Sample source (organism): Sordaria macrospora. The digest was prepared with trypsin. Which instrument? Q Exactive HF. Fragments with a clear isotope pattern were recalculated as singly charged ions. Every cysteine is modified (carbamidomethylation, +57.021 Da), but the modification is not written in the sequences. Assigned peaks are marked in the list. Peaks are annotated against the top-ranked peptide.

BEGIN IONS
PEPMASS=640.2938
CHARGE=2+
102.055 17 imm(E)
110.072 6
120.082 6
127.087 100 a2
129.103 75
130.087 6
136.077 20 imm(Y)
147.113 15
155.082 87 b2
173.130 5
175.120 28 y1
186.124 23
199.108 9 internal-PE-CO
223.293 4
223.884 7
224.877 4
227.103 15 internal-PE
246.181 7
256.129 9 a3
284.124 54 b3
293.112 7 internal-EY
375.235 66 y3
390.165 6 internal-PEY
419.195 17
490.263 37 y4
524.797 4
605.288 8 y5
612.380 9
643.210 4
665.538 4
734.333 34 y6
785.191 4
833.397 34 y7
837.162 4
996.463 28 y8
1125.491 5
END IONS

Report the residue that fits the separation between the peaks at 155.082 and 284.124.
The gap comes to 129.042. The residue that fits is glutamate (E), residue mass 129.043.

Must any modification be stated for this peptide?
No, none.

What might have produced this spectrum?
{"GPEYVEDDSIR": "99%"}

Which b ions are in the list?
b2 and b3.

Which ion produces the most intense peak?
m/z 127.087 is labelled a2, which refers to the first 2 residues (GP), charge 1+, minus CO.